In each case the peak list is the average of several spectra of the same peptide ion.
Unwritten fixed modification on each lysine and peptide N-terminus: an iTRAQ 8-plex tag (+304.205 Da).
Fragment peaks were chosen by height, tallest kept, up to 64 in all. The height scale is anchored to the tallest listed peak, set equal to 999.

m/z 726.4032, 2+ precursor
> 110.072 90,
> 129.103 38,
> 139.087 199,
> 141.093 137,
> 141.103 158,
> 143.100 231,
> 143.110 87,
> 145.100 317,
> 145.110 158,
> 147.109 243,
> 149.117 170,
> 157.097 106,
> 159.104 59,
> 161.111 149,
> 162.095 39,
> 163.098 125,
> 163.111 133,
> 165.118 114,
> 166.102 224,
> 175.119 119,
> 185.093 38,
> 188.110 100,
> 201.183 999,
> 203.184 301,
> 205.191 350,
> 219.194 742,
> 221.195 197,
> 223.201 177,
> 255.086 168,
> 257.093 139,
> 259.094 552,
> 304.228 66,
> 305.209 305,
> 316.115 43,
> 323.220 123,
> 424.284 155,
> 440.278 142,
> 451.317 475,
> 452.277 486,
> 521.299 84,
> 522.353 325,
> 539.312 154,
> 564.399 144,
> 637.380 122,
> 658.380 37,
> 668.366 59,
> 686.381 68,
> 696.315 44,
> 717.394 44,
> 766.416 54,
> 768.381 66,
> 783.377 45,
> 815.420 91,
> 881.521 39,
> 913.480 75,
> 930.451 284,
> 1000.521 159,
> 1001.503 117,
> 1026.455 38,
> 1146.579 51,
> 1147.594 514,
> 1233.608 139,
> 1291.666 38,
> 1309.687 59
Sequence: FSFEDAK
Estimated probability: 0.99
Calculated mass: 1450.7918 Da | Source protein: Carboxy-S-adenosyl-L-methionine synthase (cmoA, P76290) | Residues: 166-172 | Order not shown by the fragments: none
Annotated peaks:
305.209 → cleaved tag
316.115 → internal-EDA
424.284 → a1
451.317 → y1
452.277 → b1
521.299 → b2-18
522.353 → y2
539.312 → b2
637.380 → y3
658.380 → a3
668.366 → b3-18
686.381 → b3
717.394 → precursor-18^2+
766.416 → y4
815.420 → b4
913.480 → y5
930.451 → b5
1000.521 → y6

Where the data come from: Derived from Escherichia coli. Method used for fragmentation: HCD.